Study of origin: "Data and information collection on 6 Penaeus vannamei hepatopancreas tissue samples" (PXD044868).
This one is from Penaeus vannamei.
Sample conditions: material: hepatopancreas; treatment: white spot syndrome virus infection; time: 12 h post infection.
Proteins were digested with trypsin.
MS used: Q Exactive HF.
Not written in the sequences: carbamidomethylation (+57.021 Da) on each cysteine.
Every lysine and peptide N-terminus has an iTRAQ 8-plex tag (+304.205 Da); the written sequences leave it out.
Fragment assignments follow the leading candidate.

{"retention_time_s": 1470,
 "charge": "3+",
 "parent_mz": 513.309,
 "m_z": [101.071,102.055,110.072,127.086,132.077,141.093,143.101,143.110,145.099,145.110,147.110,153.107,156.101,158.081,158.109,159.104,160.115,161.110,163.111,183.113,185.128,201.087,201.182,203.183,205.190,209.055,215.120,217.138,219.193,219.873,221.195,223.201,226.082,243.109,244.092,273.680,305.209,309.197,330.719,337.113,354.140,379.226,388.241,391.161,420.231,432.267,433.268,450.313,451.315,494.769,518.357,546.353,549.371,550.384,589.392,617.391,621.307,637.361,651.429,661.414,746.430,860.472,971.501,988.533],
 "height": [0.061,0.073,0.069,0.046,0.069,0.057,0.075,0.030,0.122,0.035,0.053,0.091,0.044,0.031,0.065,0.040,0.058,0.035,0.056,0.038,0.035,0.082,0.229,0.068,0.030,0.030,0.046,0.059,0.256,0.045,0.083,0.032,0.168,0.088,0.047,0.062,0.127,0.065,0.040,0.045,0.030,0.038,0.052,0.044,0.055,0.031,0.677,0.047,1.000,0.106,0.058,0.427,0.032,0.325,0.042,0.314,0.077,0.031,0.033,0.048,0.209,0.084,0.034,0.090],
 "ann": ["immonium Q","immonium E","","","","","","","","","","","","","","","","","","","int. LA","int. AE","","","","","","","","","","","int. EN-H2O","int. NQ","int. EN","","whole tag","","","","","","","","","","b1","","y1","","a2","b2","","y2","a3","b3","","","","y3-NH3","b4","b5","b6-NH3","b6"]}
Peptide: QLAENQVK
Assignment confidence: confident, 99%
Molecular formula: C53[13C]14H116N18[15N]2O20
Share of listed intensity explained: 60%
Cleavages seen: 7 of 7
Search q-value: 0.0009
Source protein: protein-serine/threonine phosphatase (C7M84_023781, A0A3R7SZH9)
Organism: Penaeus vannamei
Residues whose order the peaks leave open: none